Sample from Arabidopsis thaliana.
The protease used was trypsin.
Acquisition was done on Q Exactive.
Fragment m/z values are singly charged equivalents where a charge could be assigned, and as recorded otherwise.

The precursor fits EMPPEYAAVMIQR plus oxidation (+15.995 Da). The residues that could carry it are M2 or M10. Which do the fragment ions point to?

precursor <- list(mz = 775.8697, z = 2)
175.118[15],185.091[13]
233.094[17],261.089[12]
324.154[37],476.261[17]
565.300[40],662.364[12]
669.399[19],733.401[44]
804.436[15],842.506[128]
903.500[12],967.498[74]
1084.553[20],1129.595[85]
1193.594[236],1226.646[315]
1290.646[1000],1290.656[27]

M10 carries the modification: EMPPEYAAVM[Oxidation]IQR. Supporting ion data: y6 at 733.401, y8 at 967.498 and y10 at 1193.594. Fit: M10, not M2.

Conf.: 99%
Peaks accounted for: 175.118 y1; 233.094 a2; 261.089 b2; 324.154 int(PPE); 662.364 y5; 669.399 y6-CH4SO; 733.401 y6; 804.436 y7; 903.500 y8-CH4SO; 967.498 y8; 1129.595 y10-CH4SO; 1193.594 y10; 1226.646 y11-CH4SO; 1290.656 y11